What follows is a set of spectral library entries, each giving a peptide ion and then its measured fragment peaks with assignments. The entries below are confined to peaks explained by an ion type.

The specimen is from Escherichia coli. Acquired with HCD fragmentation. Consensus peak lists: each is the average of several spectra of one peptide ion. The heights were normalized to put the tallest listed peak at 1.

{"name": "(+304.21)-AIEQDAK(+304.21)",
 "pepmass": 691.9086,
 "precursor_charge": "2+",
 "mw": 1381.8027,
 "peakList": {"305.210": [0.29, "whole tag"], "348.253": [0.10, "a1"], "376.248": [1.00, "b1"], "451.317": [0.32, "y1"], "461.341": [0.10, "a2"], "489.333": [0.32, "b2"], "522.355": [0.34, "y2"], "590.382": [0.04, "a3"], "618.377": [0.21, "b3"], "637.383": [0.10, "y3"], "682.901": [0.03, "precursor-H2O++"], "683.404": [0.04, "precursor-NH3++"], "746.438": [0.08, "b4"], "748.421": [0.04, "y4-NH3"], "765.443": [0.08, "y4"], "861.463": [0.26, "b5"], "876.474": [0.03, "y5-H2O"], "894.483": [0.12, "y5"], "932.502": [0.10, "b6"], "1007.570": [0.13, "y6"]}}
Probability: 0.99

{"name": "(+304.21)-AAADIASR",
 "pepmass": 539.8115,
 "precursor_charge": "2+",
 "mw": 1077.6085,
 "peakList": {"129.114": [0.02, "Imm-R"], "143.083": [0.08, "internal AA"], "157.110": [0.03, "y1-H2O"], "158.094": [0.23, "y1-NH3"], "159.078": [0.04, "internal AS"], "175.120": [0.68, "y1"], "185.130": [0.04, "internal IA"], "187.073": [0.02, "internal AD"], "245.126": [0.23, "y2-NH3"], "258.111": [0.10, "internal AAD"], "262.152": [0.07, "y2"], "300.158": [0.03, "internal ADI"], "305.212": [0.11, "whole tag"], "316.164": [0.14, "y3-NH3"], "333.191": [0.10, "y3"], "348.255": [0.05, "a1"], "371.196": [0.05, "internal AADI"], "376.250": [0.50, "b1"], "419.293": [0.04, "a2"], "428.266": [0.04, "y4-H2O"], "429.250": [0.04, "y4-NH3"], "446.276": [1.00, "y4"], "518.326": [0.09, "b3"], "530.809": [0.05, "precursor-H2O++"], "544.280": [0.02, "y5-NH3"], "561.303": [0.07, "y5"], "632.344": [0.17, "y6"], "633.353": [0.61, "b4"], "686.357": [0.02, "y7-NH3"], "703.380": [0.35, "y7"], "746.438": [0.11, "b5"], "817.475": [0.05, "b6"]}}
Probability: 0.99

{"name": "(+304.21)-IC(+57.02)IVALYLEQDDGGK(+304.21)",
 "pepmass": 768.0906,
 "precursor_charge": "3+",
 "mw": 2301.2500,
 "peakList": {"101.072": [0.12, "Imm-Q"], "102.056": [0.08, "Imm-E"], "133.044": [0.04, "Imm-C(cam)"], "136.077": [1.00, "Imm-Y"], "157.135": [0.03, "internal AL-CO"], "171.114": [0.02, "internal VA"], "185.130": [0.03, "internal AL"], "215.141": [0.06, "internal LE-CO"], "240.100": [0.11, "internal EQ-H2O"], "243.135": [0.07, "internal LE"], "244.094": [0.04, "internal QD"], "249.162": [0.15, "internal LY-CO"], "258.110": [0.02, "internal EQ"], "277.157": [0.09, "internal LY"], "305.211": [0.17, "whole tag"], "418.297": [0.22, "b1"], "451.319": [0.31, "y1"], "453.235": [0.03, "y6-H2O++"], "508.341": [0.14, "y2"], "565.363": [0.27, "y3"], "578.330": [0.22, "b2"], "663.419": [0.05, "a3"], "680.390": [0.20, "y4"], "691.414": [0.32, "b3"], "790.484": [0.26, "b4"], "795.418": [0.19, "y5"], "861.521": [0.57, "b5"], "905.458": [0.03, "y6-H2O"], "906.450": [0.08, "y6-NH3"], "923.478": [0.08, "y6"], "946.605": [0.02, "a6"], "974.607": [0.41, "b6"], "1034.505": [0.04, "y7-H2O"], "1052.524": [0.09, "y7"], "1137.672": [0.13, "b7"], "1165.597": [0.04, "y8"]}}
Probability: 0.99

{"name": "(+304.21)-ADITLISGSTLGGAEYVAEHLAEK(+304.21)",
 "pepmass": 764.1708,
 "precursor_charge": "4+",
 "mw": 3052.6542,
 "peakList": {"102.056": [0.15, "Imm-E"], "110.072": [0.19, "Imm-H"], "136.076": [0.19, "Imm-Y"], "145.061": [0.14, "internal SG"], "186.089": [0.13, "internal GGA"], "187.145": [0.16, "internal IT-CO"], "197.129": [0.12, "internal IT-H2O"], "199.182": [0.13, "internal LI-CO"], "201.088": [0.09, "internal AE"], "201.125": [0.15, "internal IS"], "215.141": [0.09, "internal IT"], "227.176": [0.10, "internal LI"], "258.110": [0.08, "internal GAE"], "305.211": [0.22, "whole tag"], "315.132": [0.22, "internal GGAE"], "338.147": [0.07, "internal AEH"], "344.203": [0.43, "y6+++"], "376.248": [0.17, "b1"], "451.320": [0.67, "y1"], "491.276": [0.58, "b2"], "551.314": [0.08, "y7++"], "580.361": [0.18, "y2"], "600.850": [0.08, "y8++"], "604.361": [0.36, "b3"], "651.399": [0.44, "y3"], "682.381": [0.09, "y9++"], "687.399": [0.67, "b4-H2O"], "705.409": [0.70, "b4"], "790.500": [0.10, "a5"], "810.933": [0.15, "y12++"], "818.494": [1.00, "b5"], "839.443": [0.42, "y13++"], "895.989": [0.10, "y14++"], "901.542": [0.30, "y5"], "931.581": [0.33, "b6"], "1030.589": [0.14, "y6"], "1101.623": [0.29, "y7"], "1200.693": [0.13, "y8"], "1245.696": [0.10, "b10-H2O"]}}
Probability: 0.99

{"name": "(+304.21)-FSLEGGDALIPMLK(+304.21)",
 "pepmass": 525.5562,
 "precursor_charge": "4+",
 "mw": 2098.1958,
 "peakList": {"102.056": [0.42, "Imm-E"], "104.054": [0.13, "Imm-M"], "230.079": [0.26, "internal GGD"], "244.094": [0.09, "internal EGG"], "301.117": [0.14, "internal GGDA"], "305.212": [0.28, "whole tag"], "342.190": [0.03, "internal IPM"], "359.122": [0.05, "internal EGGD"], "396.753": [0.14, "y4++"], "424.286": [0.05, "a1"], "451.320": [1.00, "y1"], "521.304": [0.41, "precursor-NH3++++"], "539.314": [0.53, "b2"], "564.406": [0.55, "y2"], "624.406": [0.05, "a3"], "625.402": [0.03, "a3 isotope"], "634.386": [0.16, "b3-H2O"], "652.399": [0.23, "b3"], "695.446": [0.27, "y3"], "696.440": [0.05, "y3 isotope"], "781.442": [0.18, "b4"], "792.498": [0.40, "y4"], "1010.513": [0.35, "b7"], "1011.504": [0.11, "b7 isotope"], "1081.556": [0.32, "b8"]}}
Probability: 0.99